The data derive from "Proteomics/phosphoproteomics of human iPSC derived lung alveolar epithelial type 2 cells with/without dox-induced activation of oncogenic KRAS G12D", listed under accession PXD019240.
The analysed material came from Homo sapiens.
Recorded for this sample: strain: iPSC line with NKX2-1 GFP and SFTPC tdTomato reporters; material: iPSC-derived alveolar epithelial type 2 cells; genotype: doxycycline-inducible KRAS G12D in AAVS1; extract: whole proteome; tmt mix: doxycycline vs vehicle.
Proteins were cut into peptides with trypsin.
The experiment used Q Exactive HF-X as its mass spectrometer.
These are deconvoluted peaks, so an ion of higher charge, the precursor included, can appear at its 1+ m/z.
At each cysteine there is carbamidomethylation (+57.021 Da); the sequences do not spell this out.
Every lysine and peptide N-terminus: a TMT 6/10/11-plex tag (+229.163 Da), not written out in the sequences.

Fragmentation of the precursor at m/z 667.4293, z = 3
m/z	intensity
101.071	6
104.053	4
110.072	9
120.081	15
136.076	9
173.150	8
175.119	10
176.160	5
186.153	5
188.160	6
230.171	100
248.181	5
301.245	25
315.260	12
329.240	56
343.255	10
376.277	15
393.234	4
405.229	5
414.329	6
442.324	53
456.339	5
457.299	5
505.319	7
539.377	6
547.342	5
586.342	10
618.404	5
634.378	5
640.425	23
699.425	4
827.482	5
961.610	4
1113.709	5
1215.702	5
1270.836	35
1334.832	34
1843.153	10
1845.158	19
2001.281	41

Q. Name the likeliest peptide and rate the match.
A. VQEIQVVKLEK (high)

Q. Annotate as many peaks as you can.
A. {"376.277": "y(1)", "505.319": "y(2)", "618.404": "y(3)", "329.240": "b(1)", "457.299": "b(2)", "586.342": "b(3)", "699.425": "b(4)", "827.482": "b(5)", "301.245": "a(1)", "101.071": "imm(Q)", "230.171": "whole tag"}

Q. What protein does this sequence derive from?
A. Large ribosomal subunit protein bL19m (MRPL19, P49406), residues 171 to 181.

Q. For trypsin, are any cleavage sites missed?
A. The count is 1, after K8.

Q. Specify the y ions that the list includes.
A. y1, y2 and y3.